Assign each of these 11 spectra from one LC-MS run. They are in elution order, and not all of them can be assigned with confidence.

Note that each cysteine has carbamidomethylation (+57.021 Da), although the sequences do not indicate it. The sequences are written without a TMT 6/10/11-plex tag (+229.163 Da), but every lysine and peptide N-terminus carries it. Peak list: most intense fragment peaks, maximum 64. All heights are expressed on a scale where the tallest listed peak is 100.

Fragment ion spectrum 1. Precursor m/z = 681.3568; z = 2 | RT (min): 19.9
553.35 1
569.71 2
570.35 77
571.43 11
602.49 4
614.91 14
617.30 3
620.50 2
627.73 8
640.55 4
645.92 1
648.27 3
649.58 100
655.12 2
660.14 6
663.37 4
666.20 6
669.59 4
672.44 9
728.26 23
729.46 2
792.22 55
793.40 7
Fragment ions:
570.35 y5+
571.43 y5+ isotope
672.44 prec-H2O++
792.22 b6+
793.40 b6+ isotope
Peptide matches:
#1 TM[Oxidation]AAGDPANLR (possible, 60%)

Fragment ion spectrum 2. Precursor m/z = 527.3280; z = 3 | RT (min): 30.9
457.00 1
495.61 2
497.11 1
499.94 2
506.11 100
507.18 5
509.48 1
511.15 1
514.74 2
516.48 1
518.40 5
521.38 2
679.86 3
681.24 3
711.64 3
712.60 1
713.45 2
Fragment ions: none
Peptide matches:
#1 M[Oxidation]KIEEVK (possible, 60%)

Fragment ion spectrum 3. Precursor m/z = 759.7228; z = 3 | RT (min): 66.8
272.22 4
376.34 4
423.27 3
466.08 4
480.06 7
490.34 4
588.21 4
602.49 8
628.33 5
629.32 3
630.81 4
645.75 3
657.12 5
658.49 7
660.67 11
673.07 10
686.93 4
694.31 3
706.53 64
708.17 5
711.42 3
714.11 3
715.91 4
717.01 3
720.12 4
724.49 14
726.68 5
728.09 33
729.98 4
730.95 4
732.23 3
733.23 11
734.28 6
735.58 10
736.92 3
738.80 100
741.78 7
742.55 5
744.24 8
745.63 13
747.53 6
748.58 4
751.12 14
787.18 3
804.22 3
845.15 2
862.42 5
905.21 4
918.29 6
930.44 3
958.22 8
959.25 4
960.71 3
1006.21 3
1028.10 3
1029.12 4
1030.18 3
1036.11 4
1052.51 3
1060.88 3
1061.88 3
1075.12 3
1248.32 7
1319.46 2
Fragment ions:
588.21 y5+
660.67 y12++
686.93 b10++
732.23 b4+
Peptide matches:
#1 ARDCLIPM[Oxidation]GITSENVAER (confident, 99%)
Chemical formula: C91[13C]4H162N27[15N]O32S2

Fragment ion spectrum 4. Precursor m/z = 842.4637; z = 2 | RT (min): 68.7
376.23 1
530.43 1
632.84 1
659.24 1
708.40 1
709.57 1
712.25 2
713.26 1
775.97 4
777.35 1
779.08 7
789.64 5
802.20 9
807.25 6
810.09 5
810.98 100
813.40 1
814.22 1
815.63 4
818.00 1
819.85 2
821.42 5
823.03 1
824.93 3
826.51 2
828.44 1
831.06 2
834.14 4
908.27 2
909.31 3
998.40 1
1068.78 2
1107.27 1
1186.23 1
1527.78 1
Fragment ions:
775.97 b5+
807.25 y5+
908.27 y6+
Peptide matches:
#1 NGIM[Oxidation]DTVQFGK (probable, 90%)
Chemical formula: C68[13C]8H124N16[15N]2O22S

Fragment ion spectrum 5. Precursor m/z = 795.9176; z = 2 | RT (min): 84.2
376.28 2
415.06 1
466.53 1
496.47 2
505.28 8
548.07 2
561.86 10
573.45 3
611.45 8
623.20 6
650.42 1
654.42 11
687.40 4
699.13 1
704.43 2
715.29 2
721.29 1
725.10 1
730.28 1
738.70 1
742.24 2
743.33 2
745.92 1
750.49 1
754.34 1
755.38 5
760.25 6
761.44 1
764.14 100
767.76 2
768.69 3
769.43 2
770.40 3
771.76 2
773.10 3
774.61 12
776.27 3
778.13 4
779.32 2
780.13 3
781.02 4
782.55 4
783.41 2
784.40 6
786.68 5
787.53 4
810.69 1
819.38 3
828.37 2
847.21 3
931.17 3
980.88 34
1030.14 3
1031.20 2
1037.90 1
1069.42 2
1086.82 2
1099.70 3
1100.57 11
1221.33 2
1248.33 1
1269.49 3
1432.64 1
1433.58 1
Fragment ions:
505.28 y4-NH3+
573.45 a3+
687.40 a4+
715.29 b4+
828.37 b5+
1269.49 b9+
Peptide matches:
#1 NAWNIIQAEM[Oxidation]R (probable, 90%)
Chemical formula: C66[13C]4H112N19[15N]O20S

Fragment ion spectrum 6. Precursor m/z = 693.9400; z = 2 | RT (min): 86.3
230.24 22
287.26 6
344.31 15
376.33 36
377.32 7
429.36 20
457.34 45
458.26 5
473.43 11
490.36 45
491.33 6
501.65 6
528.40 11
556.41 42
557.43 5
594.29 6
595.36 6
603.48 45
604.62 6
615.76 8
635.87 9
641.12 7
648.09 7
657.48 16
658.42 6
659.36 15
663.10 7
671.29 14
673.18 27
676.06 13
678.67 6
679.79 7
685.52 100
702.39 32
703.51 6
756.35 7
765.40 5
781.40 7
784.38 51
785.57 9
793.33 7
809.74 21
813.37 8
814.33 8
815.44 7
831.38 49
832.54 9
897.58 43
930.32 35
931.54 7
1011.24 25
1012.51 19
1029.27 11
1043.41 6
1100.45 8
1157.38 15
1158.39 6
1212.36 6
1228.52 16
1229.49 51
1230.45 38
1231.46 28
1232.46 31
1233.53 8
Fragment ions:
287.26 b1+
344.31 b2+
376.33 y1+
377.32 y1+ isotope
429.36 a3+
457.34 b3+
458.26 b3+ isotope
473.43 y2-NH3+
490.36 y2+
491.33 y2+ isotope
528.40 a4+
556.41 b4+
557.43 b4+ isotope
603.48 y3+
604.62 y3+ isotope
657.48 a5+
702.39 y4+
703.51 y4+ isotope
784.38 b6+
785.57 b6+ isotope
831.38 y5+
832.54 y5+ isotope
897.58 b7+
930.32 y6+
1100.45 y8+
Peptide matches:
#1 GGLVEVINK (confident, 99%)
Chemical formula: C57[13C]8H113N13[15N]2O17

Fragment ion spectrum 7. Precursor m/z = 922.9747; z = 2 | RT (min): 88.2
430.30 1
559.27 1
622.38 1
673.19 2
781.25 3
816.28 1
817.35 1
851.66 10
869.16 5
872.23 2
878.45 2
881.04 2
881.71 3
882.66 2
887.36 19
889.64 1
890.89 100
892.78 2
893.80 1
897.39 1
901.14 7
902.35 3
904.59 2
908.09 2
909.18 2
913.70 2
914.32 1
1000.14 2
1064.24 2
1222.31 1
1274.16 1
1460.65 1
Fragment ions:
781.25 y6+
909.18 y7+
1064.24 b7+
Peptide matches:
#1 AEETM[Oxidation]EQPLWIPR (probable, 90%)
Chemical formula: C79[13C]4H130N19[15N]O25S

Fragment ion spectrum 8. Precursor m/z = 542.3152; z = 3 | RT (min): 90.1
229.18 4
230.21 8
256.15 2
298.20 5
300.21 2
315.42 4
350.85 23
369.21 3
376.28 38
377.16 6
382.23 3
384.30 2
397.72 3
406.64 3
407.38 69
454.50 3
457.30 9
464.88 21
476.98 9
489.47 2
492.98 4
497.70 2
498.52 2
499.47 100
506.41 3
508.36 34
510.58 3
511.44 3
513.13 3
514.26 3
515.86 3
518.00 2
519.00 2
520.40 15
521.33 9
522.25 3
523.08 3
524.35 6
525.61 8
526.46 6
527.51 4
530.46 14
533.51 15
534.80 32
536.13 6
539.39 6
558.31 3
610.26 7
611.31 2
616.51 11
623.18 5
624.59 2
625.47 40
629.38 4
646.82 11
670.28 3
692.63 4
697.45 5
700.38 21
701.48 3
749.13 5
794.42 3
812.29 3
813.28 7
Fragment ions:
350.85 b5++
376.28 y1+
377.16 y1+ isotope
407.38 b6++
464.88 b7++
508.36 b8++
530.46 a3+
539.39 y2+
558.31 b3+
610.26 y3+
616.51 b10-H2O++
625.47 b10++
629.38 b4+
697.45 y4+
700.38 b5+
701.48 b5+ isotope
Peptide matches:
#1 SIQAALDSAYK (confident, 99%)
Chemical formula: C67[13C]8H123N15[15N]2O22

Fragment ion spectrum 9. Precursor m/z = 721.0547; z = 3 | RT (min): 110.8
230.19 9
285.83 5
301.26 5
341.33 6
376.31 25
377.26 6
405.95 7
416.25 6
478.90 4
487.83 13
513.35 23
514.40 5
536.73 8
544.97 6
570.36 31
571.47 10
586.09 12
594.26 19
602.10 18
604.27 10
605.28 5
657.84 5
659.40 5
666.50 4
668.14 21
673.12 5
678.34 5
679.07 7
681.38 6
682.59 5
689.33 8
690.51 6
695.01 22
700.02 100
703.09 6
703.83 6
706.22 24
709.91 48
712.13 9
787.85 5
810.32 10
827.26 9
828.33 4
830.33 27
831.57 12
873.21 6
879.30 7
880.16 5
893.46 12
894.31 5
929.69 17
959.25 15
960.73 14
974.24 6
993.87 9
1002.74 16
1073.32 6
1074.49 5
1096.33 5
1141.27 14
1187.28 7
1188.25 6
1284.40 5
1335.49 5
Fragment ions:
285.83 y3++
376.31 y1+
377.26 y1+ isotope
416.25 b1+
487.83 y6++
513.35 y2+
514.40 y2+ isotope
544.97 y7++
570.36 y3+
571.47 y3+ isotope
594.26 b8++
602.10 y8++
604.27 b3+
605.28 b3+ isotope
666.50 y9++
668.14 b9++
681.38 y4-H2O+
689.33 a4+
810.32 y5-NH3+
827.26 y5+
828.33 y5+ isotope
830.33 b5+ or y12++
893.46 b13++
Peptide matches:
#1 WSTIIENNFQEGHK (confident, 99%)
Chemical formula: C92[13C]8H151N23[15N]2O28

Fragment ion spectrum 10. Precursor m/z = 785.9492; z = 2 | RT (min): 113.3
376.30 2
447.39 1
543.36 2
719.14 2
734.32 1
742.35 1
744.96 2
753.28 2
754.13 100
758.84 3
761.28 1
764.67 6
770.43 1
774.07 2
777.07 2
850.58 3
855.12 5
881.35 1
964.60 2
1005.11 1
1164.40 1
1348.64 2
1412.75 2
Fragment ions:
376.30 y1+
447.39 y2+
777.07 prec-H2O++
Peptide matches:
#1 LAEM[Oxidation]FSSLAK (probable, 90%)
Chemical formula: C65[13C]8H121N13[15N]2O20S

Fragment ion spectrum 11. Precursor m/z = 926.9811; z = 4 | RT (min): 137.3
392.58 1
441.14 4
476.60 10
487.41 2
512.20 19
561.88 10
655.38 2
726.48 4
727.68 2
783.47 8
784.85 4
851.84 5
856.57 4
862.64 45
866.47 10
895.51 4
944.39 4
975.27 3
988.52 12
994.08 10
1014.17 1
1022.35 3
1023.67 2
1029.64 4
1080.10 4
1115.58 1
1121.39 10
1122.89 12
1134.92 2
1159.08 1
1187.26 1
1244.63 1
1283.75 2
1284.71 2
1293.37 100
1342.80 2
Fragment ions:
476.60 b8++
487.41 b2+
512.20 b9++
655.38 b4+
726.48 b5+
783.47 b6+
895.51 y27+++
975.27 y30+++
1022.35 b9+
1121.39 b10+
1134.92 b23++
1283.75 y26-H2O++
Peptide matches:
#1 EQPAAGPAAVPGGGSATAVRPPVPAVDFGNAQEAYR (probable, 90%)
Chemical formula: C160[13C]4H255N46[15N]O51

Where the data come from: The specimen is from Homo sapiens. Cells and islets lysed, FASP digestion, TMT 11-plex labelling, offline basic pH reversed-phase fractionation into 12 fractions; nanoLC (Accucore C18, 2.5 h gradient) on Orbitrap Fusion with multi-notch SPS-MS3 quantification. Recorded for this sample: run type: fraction series; material: hiPSC-derived pancreatic endocrine cells and adult pancreatic islets (mixed in TMT pool); extract: basic pH reversed-phase peptide fraction. Digestion enzyme: trypsin. Instrument: Orbitrap Fusion, CID. MS2 resolution: low (0.5 m/z tolerance).